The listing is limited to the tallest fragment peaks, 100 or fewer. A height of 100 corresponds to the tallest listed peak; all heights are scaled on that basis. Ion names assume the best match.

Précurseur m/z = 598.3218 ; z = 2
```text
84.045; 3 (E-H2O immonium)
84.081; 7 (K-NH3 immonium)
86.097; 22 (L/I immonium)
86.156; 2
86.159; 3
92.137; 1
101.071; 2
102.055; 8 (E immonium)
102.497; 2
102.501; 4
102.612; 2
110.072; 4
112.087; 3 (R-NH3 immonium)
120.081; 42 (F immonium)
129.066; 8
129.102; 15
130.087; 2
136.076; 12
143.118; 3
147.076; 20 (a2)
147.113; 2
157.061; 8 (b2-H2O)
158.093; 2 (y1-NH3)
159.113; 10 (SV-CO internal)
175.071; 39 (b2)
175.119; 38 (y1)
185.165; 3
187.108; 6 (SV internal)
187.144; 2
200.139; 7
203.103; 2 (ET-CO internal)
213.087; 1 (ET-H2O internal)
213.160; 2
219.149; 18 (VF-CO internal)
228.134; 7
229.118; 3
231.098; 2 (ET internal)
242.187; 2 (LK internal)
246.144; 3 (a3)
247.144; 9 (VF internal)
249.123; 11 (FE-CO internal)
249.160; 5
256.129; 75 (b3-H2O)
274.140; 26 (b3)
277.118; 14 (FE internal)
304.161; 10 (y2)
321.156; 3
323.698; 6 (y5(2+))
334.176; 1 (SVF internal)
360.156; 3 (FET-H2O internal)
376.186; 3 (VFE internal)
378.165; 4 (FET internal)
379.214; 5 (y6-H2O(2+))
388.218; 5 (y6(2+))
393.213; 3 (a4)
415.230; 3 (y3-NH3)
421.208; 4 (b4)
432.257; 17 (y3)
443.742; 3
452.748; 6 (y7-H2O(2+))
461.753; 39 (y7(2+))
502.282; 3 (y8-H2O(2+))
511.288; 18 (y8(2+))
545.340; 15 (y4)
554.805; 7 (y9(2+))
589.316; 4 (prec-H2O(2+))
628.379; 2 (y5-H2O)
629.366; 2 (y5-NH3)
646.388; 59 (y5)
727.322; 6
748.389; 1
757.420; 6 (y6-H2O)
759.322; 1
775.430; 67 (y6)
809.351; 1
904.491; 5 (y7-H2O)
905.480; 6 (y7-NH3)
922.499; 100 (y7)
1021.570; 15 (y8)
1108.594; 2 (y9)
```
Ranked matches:
1. SSVFETLKER [confident]
Elemental formula: C52H86N14O18
Precursor mass error: +3.8 ppm
Explained intensity: 88%
Protein's organism: Acetivibrio thermocellus
Measured neutral mass: 1194.629 Da
Stretches of unproven order: none

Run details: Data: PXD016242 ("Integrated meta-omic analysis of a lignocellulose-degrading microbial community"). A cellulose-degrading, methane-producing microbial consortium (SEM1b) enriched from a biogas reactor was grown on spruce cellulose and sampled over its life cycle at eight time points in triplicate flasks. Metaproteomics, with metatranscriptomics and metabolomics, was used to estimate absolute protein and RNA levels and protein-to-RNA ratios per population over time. Conditions of this sample: organism: SEM1b microbial consortium (Ruminiclostridium thermocellum, Coprothermobacter proteolyticus, Methanothermobacter thermautotrophicus and others); material: cells from culture; medium: spruce cellulose medium; time: 23 h. Digestion was done with trypsin. Instrument: Q Exactive, HCD.